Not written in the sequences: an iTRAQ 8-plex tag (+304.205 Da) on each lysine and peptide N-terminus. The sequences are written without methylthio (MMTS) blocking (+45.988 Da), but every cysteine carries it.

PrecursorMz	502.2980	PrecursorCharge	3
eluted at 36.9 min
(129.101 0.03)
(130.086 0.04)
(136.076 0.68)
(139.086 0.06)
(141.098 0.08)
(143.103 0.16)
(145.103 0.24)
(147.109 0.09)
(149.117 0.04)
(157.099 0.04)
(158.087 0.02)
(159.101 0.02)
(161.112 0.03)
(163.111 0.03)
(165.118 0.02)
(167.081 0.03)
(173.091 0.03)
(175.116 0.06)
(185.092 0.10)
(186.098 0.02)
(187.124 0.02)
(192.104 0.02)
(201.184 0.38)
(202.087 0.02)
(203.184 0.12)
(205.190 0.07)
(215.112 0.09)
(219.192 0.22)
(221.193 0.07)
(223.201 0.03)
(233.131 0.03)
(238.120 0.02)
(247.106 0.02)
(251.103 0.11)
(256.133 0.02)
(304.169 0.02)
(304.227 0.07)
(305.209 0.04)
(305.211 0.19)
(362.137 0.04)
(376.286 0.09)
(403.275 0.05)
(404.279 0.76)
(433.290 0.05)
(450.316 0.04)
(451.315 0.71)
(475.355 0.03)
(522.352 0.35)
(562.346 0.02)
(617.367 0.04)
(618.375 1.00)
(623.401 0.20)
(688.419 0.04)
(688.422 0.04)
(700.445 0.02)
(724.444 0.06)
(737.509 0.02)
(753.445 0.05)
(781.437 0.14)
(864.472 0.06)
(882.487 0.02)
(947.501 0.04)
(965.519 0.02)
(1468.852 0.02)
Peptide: VVDYTTAK
How sure: 99%
PTMs: only the fixed ones
Chemical formula: C54[13C]14H113N15[15N]2O20
Calculated monoisotopic mass: 1503.8758 Da
Error: -2.4 ppm
Matched intensity: 60%
Cleavages seen: 6 of 7
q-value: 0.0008
Protein match: Ras-related protein Rab-1A (RAB1A, P62820)
Location: 133-140
Protein's organism: Homo sapiens
Observed mass: 1503.872 Da
Interpreted peaks:
(129.101 0.03) (unknown)
(130.086 0.04) (unknown)
(136.076 0.68) (imm. Y)
(139.086 0.06) (unknown)
(141.098 0.08) (unknown)
(143.103 0.16) (unknown)
(145.103 0.24) (unknown)
(147.109 0.09) (unknown)
(149.117 0.04) (unknown)
(157.099 0.04) (unknown)
(158.087 0.02) (unknown)
(159.101 0.02) (unknown)
(161.112 0.03) (unknown)
(163.111 0.03) (unknown)
(165.118 0.02) (unknown)
(167.081 0.03) (unknown)
(173.091 0.03) (int. TA)
(175.116 0.06) (unknown)
(185.092 0.10) (unknown)
(186.098 0.02) (unknown)
(187.124 0.02) (unknown)
(192.104 0.02) (unknown)
(201.184 0.38) (unknown)
(202.087 0.02) (unknown)
(203.184 0.12) (unknown)
(205.190 0.07) (unknown)
(215.112 0.09) (unknown)
(219.192 0.22) (unknown)
(221.193 0.07) (unknown)
(223.201 0.03) (unknown)
(233.131 0.03) (unknown)
(238.120 0.02) (unknown)
(247.106 0.02) (unknown)
(251.103 0.11) (unknown)
(256.133 0.02) (unknown)
(304.169 0.02) (unknown)
(304.227 0.07) (unknown)
(305.209 0.04) (unknown)
(305.211 0.19) (cleaved tag)
(362.137 0.04) (unknown)
(376.286 0.09) (a1)
(403.275 0.05) (unknown)
(404.279 0.76) (b1)
(433.290 0.05) (unknown)
(450.316 0.04) (unknown)
(451.315 0.71) (y1)
(475.355 0.03) (a2)
(522.352 0.35) (y2)
(562.346 0.02) (unknown)
(617.367 0.04) (unknown)
(618.375 1.00) (b3)
(623.401 0.20) (y3)
(688.419 0.04) (unknown)
(688.422 0.04) (unknown)
(700.445 0.02) (unknown)
(724.444 0.06) (y4)
(737.509 0.02) (unknown)
(753.445 0.05) (a4)
(781.437 0.14) (b4)
(864.472 0.06) (b5-H2O)
(882.487 0.02) (b5)
(947.501 0.04) (unknown)
(965.519 0.02) (b6-H2O)
(1468.852 0.02) (unknown)

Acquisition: Taxonomy: Homo sapiens. The sample: strain: Calu-3; material: cells. Peptides were produced with trypsin as the protease. Spectra from TripleTOF 5600.